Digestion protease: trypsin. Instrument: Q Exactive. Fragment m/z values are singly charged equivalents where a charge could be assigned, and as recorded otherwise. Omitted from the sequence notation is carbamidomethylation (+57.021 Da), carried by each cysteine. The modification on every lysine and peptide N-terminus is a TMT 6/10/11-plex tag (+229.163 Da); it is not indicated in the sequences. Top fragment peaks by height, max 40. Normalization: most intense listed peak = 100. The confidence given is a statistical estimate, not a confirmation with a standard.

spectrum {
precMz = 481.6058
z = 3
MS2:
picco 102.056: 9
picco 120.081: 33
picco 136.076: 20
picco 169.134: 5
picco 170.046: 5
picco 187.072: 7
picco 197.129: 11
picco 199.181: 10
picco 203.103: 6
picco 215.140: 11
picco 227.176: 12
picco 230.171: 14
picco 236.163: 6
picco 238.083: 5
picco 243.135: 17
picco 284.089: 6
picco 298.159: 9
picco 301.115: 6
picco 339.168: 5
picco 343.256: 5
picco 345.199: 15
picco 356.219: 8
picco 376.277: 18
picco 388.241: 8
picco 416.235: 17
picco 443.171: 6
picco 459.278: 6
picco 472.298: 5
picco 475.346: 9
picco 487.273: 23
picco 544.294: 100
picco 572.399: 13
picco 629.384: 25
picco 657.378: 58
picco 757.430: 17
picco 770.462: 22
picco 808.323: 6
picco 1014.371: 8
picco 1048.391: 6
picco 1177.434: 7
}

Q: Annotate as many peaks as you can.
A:
345.20: b1
416.24: b2
487.27: b3
544.29: b4
657.38: b5
770.46: b6
187.07: y2-NH3
301.12: y3-NH3
388.24: a2
459.28: a3
629.38: a5
199.18: internal IL-CO
215.14: internal LE-CO
227.18: internal IL
243.14: internal LE
356.22: internal LLE
102.06: immonium E
230.17: whole tag

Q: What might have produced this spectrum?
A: DAAGILLEINNA
Probability correct: 99%

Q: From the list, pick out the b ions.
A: b1, b2, b3, b4, b5 and b6.